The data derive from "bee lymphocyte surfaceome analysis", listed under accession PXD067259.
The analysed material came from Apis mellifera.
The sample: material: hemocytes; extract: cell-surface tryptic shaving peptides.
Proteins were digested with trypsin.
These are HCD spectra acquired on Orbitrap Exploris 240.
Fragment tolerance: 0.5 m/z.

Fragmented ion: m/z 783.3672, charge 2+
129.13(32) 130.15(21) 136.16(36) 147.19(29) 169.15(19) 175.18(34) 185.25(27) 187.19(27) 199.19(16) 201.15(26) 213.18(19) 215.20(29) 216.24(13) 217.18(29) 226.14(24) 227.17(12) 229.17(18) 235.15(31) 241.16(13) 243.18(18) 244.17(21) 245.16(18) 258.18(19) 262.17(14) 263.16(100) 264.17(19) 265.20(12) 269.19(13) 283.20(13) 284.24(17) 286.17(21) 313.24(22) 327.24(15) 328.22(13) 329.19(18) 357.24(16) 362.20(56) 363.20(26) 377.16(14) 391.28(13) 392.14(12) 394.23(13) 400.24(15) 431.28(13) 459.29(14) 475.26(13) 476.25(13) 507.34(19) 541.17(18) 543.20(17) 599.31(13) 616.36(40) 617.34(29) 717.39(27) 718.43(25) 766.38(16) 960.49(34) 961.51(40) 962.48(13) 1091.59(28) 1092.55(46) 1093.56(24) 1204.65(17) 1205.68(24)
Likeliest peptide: FDVLMNETPQSER [very strong, 99%]
Modified residues: none; Formula: C66H104N18O24S; Precursor mass error: +0.4 ppm; Explained intensity: 29%; Protein's organism: Apis mellifera; Measured neutral mass: 1564.720 Da; Order not shown by the fragments: F1-D2, N6-E7, P9-Q10, S11-E12
Annotation: 175.18: y1+ | 235.15: a2+ | 263.16: b2+ | 286.17: y2-H2O+ | 362.20: b3+ | 391.28: y3+ | 475.26: b4+ | 599.31: y5-NH3+ | 616.36: y5+ | 717.39: y6+ | 960.49: y8+ | 1091.59: y9+ | 1204.65: y10+